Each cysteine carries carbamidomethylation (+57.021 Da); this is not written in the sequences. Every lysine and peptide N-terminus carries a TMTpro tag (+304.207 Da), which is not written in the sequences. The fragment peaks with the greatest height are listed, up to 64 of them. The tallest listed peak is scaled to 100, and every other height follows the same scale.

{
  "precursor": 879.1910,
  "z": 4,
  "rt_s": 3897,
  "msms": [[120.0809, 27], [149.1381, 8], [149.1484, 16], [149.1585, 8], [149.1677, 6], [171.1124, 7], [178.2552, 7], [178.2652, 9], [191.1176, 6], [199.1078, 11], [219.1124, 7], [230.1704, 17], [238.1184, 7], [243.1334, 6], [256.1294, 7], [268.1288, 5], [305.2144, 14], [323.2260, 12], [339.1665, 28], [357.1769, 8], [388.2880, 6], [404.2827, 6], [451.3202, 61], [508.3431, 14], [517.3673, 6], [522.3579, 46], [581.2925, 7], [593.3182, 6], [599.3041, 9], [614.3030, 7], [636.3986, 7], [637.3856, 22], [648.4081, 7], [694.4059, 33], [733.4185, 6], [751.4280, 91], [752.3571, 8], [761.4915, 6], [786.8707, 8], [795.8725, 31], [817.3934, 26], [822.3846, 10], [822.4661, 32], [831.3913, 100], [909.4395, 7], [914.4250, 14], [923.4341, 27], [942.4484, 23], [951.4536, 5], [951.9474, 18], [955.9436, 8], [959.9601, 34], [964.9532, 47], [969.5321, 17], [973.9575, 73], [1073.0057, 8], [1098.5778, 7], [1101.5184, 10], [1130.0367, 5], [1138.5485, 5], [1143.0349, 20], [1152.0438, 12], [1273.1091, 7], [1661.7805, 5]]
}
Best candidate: SNSFSDEREFSAPSTPTGTLEFAGGDAK
Confidence in the match: 0.99
Explained intensity: 75%
Bonds covered: 19 of 27
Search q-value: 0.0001
From protein: AHNAK nucleoprotein (Ahnak, E9Q616)
Species: Mus musculus
Ions assigned: 120.0809: imm F, 171.1124: int(TP-CO), 191.1176: int(FA-CO), 199.1078: int(TP), 219.1124: int(FA), 238.1184: int(SAP-H2O), 243.1334: int(LE), 256.1294: int(SAP), 305.2144: tag ion, 357.1769: int(APST), 451.3202: y1, 522.3579: y2, 593.3182: b3, 599.3041: int(PTGTLE), 614.3030: b8²⁺, 637.3856: y3, 694.4059: y4, 733.4185: y5-H2O, 751.4280: y5, 752.3571: b10²⁺, 786.8707: b11-H2O²⁺, 795.8725: b11²⁺, 822.3846: b12-H2O²⁺, 822.4661: y6, 831.3913: b12²⁺, 914.4250: b14-H2O²⁺, 923.4341: b14²⁺, 942.4484: b6, 964.9532: b15-H2O²⁺, 969.5321: y7, 973.9575: b15²⁺, 1073.0057: b17²⁺, 1098.5778: y8, 1101.5184: b18²⁺, 1143.0349: b19-H2O²⁺, 1152.0438: b19²⁺, 1273.1091: b21²⁺, 1661.7805: b12

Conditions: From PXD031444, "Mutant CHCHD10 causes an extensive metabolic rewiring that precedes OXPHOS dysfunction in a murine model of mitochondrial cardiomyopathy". The sample under study is from Mus musculus. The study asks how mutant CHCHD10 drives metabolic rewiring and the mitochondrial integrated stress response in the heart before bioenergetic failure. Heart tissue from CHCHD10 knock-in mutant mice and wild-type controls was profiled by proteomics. Digestion: trypsin. The instrument in this experiment was Orbitrap Fusion Lumos; ions were fragmented by HCD.